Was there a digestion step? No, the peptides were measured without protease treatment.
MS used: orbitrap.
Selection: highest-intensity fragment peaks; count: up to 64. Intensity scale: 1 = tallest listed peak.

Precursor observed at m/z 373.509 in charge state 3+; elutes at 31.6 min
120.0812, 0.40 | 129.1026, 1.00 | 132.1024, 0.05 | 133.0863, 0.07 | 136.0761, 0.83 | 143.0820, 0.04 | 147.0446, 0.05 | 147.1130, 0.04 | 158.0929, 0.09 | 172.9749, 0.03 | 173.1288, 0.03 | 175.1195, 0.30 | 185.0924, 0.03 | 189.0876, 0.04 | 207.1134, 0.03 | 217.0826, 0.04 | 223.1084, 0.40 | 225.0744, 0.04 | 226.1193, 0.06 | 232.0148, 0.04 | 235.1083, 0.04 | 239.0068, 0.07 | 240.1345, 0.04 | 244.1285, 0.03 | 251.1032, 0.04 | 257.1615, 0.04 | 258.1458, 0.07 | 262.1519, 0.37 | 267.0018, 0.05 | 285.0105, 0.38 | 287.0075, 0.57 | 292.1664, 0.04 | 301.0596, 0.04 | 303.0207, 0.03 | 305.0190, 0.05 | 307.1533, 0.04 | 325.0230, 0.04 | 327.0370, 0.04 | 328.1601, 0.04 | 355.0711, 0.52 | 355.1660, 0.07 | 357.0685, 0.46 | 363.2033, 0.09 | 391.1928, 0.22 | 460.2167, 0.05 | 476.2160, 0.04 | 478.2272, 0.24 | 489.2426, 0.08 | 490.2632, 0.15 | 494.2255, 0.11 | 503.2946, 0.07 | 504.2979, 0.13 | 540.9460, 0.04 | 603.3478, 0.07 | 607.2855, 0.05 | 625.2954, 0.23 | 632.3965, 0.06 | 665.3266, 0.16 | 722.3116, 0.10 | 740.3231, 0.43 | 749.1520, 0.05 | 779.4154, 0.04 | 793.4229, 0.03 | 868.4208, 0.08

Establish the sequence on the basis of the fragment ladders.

The precursor at m/z 373.509 with charge 3+ has a neutral mass of 1117.505 Da.

Series: y; read from: C-terminus; start: water plus a proton (19.018):
y1 175.1195: +156.1017 = R
y2 262.1519: +87.0324 = S
y3 391.1928: +129.0409 = E
y4 478.2272: +87.0344 = S
y5 625.2954: +147.0682 = F
y6 740.3231: +115.0277 = D
y7 868.4208: +128.0977 = K
Last y ion to whole peptide (MH+): 250.09 = a gap (could be C + F, or S + Y, in either order)

b ladder, starting at 1.007 for a proton, read from the N-terminus:
b2 251.1032: +250.0959 = a gap (could be C + F, or S + Y, in either order)
b4 494.2255: +243.1223 = a gap (could be D + K, or R + S, in either order)

Putting the steps together: <gap 250.0959>KDFSESR. This is not a full sequence.

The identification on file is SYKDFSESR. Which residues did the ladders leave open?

250.0959 Da is SY, whose residues add up to 250.095.
Calculated mass 1117.504 Da; observed 1117.505 Da.

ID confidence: 99%
Explained peaks:
ion	m/z
imm(F)	120.0812
imm(Y)	136.0761
y1-NH3+	158.0929
y1+	175.1195
internal SE-CO	189.0876
internal FS-CO	207.1134
internal SE	217.0826
a2+	223.1084
internal FS	235.1083
internal KD	244.1285
b2+	251.1032
y2+	262.1519
internal YK	292.1664
y3+	391.1928
y4-H2O+	460.2167
b4-H2O+	476.2160
y4+	478.2272
b4+	494.2255
y5-H2O+	607.2855
y5+	625.2954
y6-H2O+	722.3116
y6+	740.3231
y7+	868.4208